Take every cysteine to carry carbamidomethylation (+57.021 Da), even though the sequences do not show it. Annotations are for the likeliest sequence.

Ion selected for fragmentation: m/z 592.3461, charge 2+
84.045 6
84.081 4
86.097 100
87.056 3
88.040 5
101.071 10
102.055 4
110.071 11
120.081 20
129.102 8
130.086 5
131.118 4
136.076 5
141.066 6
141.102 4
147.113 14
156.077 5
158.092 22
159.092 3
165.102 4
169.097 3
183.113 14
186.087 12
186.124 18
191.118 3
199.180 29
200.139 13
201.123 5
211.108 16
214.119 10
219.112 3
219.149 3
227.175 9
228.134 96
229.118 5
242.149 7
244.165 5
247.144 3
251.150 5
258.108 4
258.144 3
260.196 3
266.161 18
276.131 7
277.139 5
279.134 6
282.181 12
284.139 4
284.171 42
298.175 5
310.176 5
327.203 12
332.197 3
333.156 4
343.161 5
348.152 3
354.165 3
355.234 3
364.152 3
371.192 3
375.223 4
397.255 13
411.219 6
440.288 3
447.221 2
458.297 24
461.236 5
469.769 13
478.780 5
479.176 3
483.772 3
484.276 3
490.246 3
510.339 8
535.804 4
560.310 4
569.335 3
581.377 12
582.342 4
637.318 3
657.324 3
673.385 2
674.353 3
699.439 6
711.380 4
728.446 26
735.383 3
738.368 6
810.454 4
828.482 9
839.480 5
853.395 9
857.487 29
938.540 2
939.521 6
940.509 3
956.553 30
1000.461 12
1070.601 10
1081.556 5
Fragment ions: imm L/I 86.10, b2 228.13, y2 284.17, y8 956.55, y7 857.49, internal LI-CO 199.18, y6 728.45, imm F 120.08, internal NV-CO 186.12, y2-H2O 266.16, b2-NH3 211.11, y1 147.11, y3 397.26, a2 200.14, y5 581.38, b3 327.20, imm H 110.07, y9 1070.60, internal NV 214.12, internal LI 227.18, y1-H2O 129.10, y4 510.34, imm E-H2O 84.05, y8-NH3 939.52, internal VE 229.12, internal VE-CO 201.12, internal IH 251.15, b3-NH3 310.18, y7-H2O 839.48, y1-NH3 130.09, y8^2 478.78, internal NVE 343.16, internal EFAL 461.24, imm K-NH3 84.08, y9^2 535.80, imm E 102.06, b6 674.35, imm N 87.06, internal FAL 332.20, internal FA-CO 191.12, internal FA 219.11, b6-NH3 657.32, internal VEFA 447.22, y8-H2O 938.54
Assignment: INVEFALIHK - 90%; LNVEFALIHK - 5%
The I/L forms fit the peaks equally well.
Chemical formula: C56H90N14O14 | Calculated mass: 1182.6761 Da | Precursor neutral mass: 1182.678 Da
Probable second peptide in the scan: NAFDTFDVEK (2+, m/z 593.27): b2 186.09, b3 333.16, y3 375.22, y5 637.32, y6 738.37, y7 853.40, y8 1000.46

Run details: The sample was taken from Psylliodes chrysocephalus. Experimental condition: material: whole body, adult females (pool of 4). The protein sample was treated with trypsin for digestion. The measurements used Q Exactive as the mass spectrometer and HCD for fragmentation.